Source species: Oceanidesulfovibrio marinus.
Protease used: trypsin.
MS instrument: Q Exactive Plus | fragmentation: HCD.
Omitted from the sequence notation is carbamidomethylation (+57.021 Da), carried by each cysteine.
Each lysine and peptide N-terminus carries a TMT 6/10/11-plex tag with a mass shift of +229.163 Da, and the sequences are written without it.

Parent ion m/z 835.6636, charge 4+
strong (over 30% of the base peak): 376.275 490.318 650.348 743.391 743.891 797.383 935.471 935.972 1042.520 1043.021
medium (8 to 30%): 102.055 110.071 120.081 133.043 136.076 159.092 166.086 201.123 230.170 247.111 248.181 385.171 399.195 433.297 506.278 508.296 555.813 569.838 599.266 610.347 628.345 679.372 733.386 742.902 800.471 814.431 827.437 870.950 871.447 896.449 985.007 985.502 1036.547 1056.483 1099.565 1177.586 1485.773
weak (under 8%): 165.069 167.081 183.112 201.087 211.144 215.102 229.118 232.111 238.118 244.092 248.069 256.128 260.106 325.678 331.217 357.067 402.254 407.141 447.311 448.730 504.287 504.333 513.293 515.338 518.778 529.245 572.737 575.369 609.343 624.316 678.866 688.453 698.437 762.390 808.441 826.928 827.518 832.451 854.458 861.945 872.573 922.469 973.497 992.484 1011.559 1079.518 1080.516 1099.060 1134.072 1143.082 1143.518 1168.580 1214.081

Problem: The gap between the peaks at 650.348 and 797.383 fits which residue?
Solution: The distance between the peaks is 147.035, which fits the residue mass of methionine (M) with oxidation, 147.035.

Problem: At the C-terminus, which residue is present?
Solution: Lysine (K).

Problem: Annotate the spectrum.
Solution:
ion	m/z
y1	376.275
y2	433.297
y3	490.318
y4	650.348
y4^2	325.678
y5	797.383
y5^2	399.195
y6	896.449
y6^2	448.730
y7	1056.483
y8	1143.518
b6	1011.559
b6^2	506.278
b8^2	628.345
b9^2	678.866
b10	1485.773
b10^2	743.391
b13^2	870.950
b14^2	935.471
b15^2	985.007
b16^2	1042.520
b17^2	1099.060
y5-64	733.386
y6-64	832.451
y7-64	992.484
y8-64	1079.518
b13-18^2	861.945
b18-17^2	1134.072
b19-17^2	1214.081
internal IS-18	183.112
internal AE	201.087
internal IS	201.123
internal VD	215.102
internal EV	229.118
internal CV-28	232.111
internal PSA-18	238.118
internal VM[Oxidation]	247.111
internal SC	248.069
internal PSA	256.128
internal CV	260.106
internal EPSA	385.171
internal CVM[Oxidation]	407.141
internal PSAEVD	599.266
E immonium	102.055
F immonium	120.081
C(cam) immonium	133.043
tag ion	230.170
b10^2 M+1	743.891
b13^2 M+1	871.447
b14^2 M+1	935.972
b15^2 M+1	985.502
b16^2 M+1	1043.021
y8-64 M+1	1080.516
b17^2 M+1	1099.565

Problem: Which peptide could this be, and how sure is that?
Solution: FRPSFFPFTEPSAEVDISCVM[Oxidation]CGGK (confidence 0.99)